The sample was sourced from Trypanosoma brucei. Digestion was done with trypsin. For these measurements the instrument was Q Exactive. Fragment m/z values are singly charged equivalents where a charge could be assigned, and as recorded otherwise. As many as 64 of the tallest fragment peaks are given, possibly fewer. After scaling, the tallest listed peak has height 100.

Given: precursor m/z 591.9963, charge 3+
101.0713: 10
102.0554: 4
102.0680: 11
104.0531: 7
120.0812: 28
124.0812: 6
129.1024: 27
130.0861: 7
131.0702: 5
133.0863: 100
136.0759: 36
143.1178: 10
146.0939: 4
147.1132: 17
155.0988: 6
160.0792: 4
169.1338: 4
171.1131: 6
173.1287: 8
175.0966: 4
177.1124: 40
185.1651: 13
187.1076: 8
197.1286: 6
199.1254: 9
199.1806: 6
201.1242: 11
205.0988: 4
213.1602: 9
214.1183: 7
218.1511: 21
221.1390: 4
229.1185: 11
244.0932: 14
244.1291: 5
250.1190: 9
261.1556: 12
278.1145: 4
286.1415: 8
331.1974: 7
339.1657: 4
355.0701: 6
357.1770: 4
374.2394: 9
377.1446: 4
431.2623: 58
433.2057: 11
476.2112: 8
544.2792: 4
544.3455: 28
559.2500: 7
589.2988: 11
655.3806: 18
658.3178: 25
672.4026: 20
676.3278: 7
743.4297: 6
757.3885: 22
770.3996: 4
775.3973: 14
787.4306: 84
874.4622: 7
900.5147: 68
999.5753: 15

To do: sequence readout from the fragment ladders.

The neutral mass of the precursor (m/z 591.9963, 3+) is 1772.967 Da.

For the y series, read from the C-terminus and start from water plus a proton (19.018):
y1 147.1132: +128.0954 = K
y2 218.1511: +71.0379 = A
y? 374.2394: +156.0883 = perhaps R, or G + V (order unknown)
y? 431.2623: +57.0229 = G
y? 544.3455: +113.0832 = L/I
y? 672.4026: +128.0571 = Q
y? 787.4306: +115.0280 = D
y? 900.5147: +113.0841 = L/I
y? 999.5753: +99.0606 = V
What is left from the last y ion to MH+: 774.40 = a gap (residues unknown)

Reading from the N-terminal end, the b series starts at a proton (1.007):
b2 171.1131: +170.1058 = perhaps A + V, or G + L/I (order unknown)
b3 286.1415: +115.0284 = D
b4 433.2057: +147.0642 = F
b? 589.2988: +156.0931 = perhaps R, or G + V (order unknown)
b? 676.3278: +87.0290 = S
b? 775.3973: +99.0695 = V
b? 874.4622: +99.0649 = V

Partial sequence: (170.1058 Da)DF(156.0931 Da)SVVLDQLG(156.0883 Da)AK. Mass does not tell L from I, so L stands for either.

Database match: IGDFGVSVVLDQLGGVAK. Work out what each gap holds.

170.1058: IG, 170.106 by calculation
156.0931: GV, 156.090 by calculation
156.0883: GV, 156.090 by calculation
The peptide's calculated mass is 1772.967 Da.

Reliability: near certain, 99%
Annotated peaks: 147.1132 [y1]; 218.1511 [y2]; 374.2394 [y4]; 431.2623 [y5]; 544.3455 [y6]; 672.4026 [y7]; 787.4306 [y8]; 900.5147 [y9]; 999.5753 [y10]; 171.1131 [b2]; 286.1415 [b3]; 433.2057 [b4]; 589.2988 [b6]; 676.3278 [b7]; 775.3973 [b8]; 874.4622 [b9]; 129.1024 [y1-H2O]; 130.0861 [y1-NH3]; 201.1242 [y2-NH3]; 655.3806 [y7-NH3]; 770.3996 [y8-NH3]; 658.3178 [b7-H2O]; 757.3885 [b8-H2O]; 143.1178 [a2]; 185.1651 [int(VL-CO)]; 187.1076 [int(VS)]; 205.0988 [int(FG)]; 213.1602 [int(VL)]; 214.1183 [int(GGV)]; 229.1185 [int(LD)]; 244.0932 [int(DQ)]; 244.1291 [int(GVS)]; 357.1770 [int(LDQ)]; 377.1446 [int(GDFG)]; 101.0713 [Imm-Q]; 120.0812 [Imm-F]